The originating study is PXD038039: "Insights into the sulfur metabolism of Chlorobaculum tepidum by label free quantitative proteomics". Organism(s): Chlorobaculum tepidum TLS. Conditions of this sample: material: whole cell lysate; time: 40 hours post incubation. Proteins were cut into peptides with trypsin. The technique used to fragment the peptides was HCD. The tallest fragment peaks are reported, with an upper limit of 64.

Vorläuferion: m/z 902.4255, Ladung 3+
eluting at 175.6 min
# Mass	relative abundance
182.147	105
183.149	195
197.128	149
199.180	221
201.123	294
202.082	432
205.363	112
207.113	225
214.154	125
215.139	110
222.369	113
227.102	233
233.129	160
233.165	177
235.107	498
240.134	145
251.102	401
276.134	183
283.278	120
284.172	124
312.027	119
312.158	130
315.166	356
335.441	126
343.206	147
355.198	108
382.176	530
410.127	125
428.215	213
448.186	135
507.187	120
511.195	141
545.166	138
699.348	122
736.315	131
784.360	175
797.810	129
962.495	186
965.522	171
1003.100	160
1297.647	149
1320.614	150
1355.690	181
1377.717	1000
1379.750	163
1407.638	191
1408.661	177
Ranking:
#1 SFFIVPGMQNLSENDLEFM[+15.9949]EVSR, probability 60%
Ions assigned: a_2 at 207.113, b_2 at 235.107, y_3-H2O at 343.206, b_3 at 382.176, y_12^2+ at 736.315, y_6 at 784.360, y_8-CH4SO at 962.495, y_11-CH4SO at 1320.614, y_12-CH4SO at 1407.638